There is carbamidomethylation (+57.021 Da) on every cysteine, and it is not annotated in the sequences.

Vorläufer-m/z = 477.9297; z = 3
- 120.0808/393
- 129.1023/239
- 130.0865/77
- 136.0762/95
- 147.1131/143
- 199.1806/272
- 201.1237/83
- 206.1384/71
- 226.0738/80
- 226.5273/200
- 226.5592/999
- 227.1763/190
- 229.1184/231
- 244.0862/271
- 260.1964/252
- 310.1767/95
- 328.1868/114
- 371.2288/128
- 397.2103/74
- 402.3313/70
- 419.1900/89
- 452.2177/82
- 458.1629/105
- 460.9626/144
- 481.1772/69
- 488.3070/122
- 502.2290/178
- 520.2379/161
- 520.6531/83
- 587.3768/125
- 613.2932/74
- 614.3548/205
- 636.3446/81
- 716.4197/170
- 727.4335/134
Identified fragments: 120.0808 (imm F) | 129.1023 (y1-H2O) | 130.0865 (y1-NH3) | 147.1131 (y1) | 260.1964 (y2) | 310.1767 (VEV-H2O internal) | 328.1868 (VEV internal) | 371.2288 (y3-H2O) | 488.3070 (y4) | 502.2290 (b4-H2O) | 520.2379 (b4) | 587.3768 (y5) | 716.4197 (y6)
Peptide call: EKDFPVEVVELK (confident, 99%)
Calculated mass: 1430.7657 Da; Intensity explained: 37%; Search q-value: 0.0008; Precursor neutral mass: 1430.767 Da; Order not fixed by the main ion series: E1-F4, P5-V6, V9-E10

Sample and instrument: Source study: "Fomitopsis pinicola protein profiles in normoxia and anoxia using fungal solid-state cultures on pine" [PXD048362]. Sample from Fomitopsis pinicola. Digestion was done with trypsin. The instrument in this experiment was Orbitrap Exploris 480.